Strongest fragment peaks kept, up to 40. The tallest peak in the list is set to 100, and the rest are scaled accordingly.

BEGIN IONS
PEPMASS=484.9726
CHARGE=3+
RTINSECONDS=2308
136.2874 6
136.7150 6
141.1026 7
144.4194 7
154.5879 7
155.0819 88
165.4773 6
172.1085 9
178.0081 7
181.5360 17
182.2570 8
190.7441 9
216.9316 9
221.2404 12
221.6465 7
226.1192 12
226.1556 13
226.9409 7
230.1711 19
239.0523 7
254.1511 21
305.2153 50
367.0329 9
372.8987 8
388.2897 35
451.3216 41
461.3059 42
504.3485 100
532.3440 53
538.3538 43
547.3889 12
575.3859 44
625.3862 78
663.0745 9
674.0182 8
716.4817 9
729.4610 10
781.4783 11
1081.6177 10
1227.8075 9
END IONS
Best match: AK[+304.2071]APGVSSK[+304.2071]
Probability: 99%
Molecular formula: C52[13C]14H115N13[15N]4O18
Monoisotopic mass: 1451.8957 Da
Bond coverage: 7 of 8
Measured neutral mass: 1451.896 Da
Stretches of unproven order: A1-K2
Labelled peaks:
mz,ion
226.1192,internal-APG
254.1511,internal-PGV
305.2153,cleaved tag
451.3216,y1
504.3485,b2
538.3538,y2
547.3889,a3
575.3859,b3
625.3862,y3
729.4610,b5
781.4783,y5

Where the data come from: Source organism: Mus musculus. Sample details: strain: Ts65Dn x B6C3F1 offspring; material: cerebral cortex synaptic fraction; extract: Triton-insoluble synaptic fraction. The peptides come from proteins digested with trypsin. Spectra were acquired on Orbitrap Fusion.